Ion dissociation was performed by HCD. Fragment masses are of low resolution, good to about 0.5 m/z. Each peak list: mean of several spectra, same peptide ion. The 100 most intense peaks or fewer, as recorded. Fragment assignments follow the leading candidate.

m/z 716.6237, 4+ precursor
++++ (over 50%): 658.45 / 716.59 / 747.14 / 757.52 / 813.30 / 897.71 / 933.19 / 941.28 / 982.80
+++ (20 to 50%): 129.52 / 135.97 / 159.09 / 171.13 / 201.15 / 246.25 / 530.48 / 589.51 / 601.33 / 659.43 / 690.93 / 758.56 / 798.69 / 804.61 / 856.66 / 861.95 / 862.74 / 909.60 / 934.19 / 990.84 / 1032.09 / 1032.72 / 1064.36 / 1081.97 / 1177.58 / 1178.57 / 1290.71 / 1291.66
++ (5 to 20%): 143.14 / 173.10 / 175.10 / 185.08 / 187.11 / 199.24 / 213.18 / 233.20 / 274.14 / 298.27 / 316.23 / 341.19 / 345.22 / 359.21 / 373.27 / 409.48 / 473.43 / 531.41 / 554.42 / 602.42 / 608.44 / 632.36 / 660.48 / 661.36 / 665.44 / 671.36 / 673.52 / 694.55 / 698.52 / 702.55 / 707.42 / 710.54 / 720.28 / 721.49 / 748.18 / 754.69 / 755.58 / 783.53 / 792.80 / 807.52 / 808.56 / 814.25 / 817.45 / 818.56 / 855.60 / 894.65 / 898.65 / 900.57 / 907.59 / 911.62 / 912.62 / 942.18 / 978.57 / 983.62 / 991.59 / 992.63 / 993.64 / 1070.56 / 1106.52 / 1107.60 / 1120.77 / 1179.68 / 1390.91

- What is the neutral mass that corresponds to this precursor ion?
  Mass (neutral) 2862.466 Da, computed as (m/z − 1.00728) × 4.

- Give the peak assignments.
    173.10 a2+
  175.10 y1+
  201.15 b2+
  246.25 y2+
  316.23 b3+
  747.14 y14++
  804.61 y15++
  861.95 y16++
  897.71 y17++
  900.57 b8+
  933.19 y18++
  982.80 y19++
  1032.09 y20++
  1070.56 b10+
  1081.97 y21++

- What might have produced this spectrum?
  VTDIC[Carbamidomethyl]IVVVAADDGVRPQTSEAIAHAR
How sure: very strong

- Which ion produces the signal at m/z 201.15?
  Ion: b2+. m/z: 201.15. Corresponds to the first 2 residues (VT), charge 1+.

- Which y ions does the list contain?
  y1, y2, y14, y15, y16, y17, y18, y19, y20 and y21.

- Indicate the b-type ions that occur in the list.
  b2, b3, b8 and b10.